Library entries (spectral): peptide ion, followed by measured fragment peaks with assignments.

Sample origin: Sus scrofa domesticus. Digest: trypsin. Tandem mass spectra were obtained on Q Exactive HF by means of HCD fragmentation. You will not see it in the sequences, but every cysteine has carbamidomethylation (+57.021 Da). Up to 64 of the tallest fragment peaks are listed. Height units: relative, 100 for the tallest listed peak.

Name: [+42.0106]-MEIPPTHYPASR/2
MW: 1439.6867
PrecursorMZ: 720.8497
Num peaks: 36
102.06 22 Imm-E
110.07 33 Imm-H
120.08 43
129.10 21
133.35 15
146.06 16 a1
171.08 19
174.06 43 b1
175.12 28 y1
177.10 18
215.05 13
264.48 17
286.10 22
301.47 51
303.10 40 b2
323.21 17
376.17 33
402.66 14
402.74 15
421.73 38
430.24 23 y4
447.24 22
513.26 93 y9++
566.36 20
671.81 27
688.86 19
730.94 17
745.39 36
836.41 100
861.42 16
928.46 29 y8
977.45 19
978.96 19
1012.51 26
1025.52 90 y9
1114.50 17
ID confidence: 0.99

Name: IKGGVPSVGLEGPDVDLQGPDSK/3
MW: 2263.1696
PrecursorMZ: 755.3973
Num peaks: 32
101.07 36 Imm-Q
108.45 23
110.07 60
120.08 32
129.10 76 y1-H2O
136.08 60
147.11 34 y1
157.19 22
175.12 30
234.15 38 y2
244.17 24
249.16 33
270.11 33 int. GPD
301.43 27
301.47 76
357.25 26
402.68 46
427.18 38 int. PDVD
446.22 30 y4
455.30 25 b5
503.25 100 y5
583.31 26
614.29 39 y12++
662.32 66
795.47 45 b9
859.41 59 y8
908.54 30 b10
958.49 39 y9
1170.56 31 y11
1227.57 48 y12
1439.11 26
2297.68 27
ID confidence: 0.99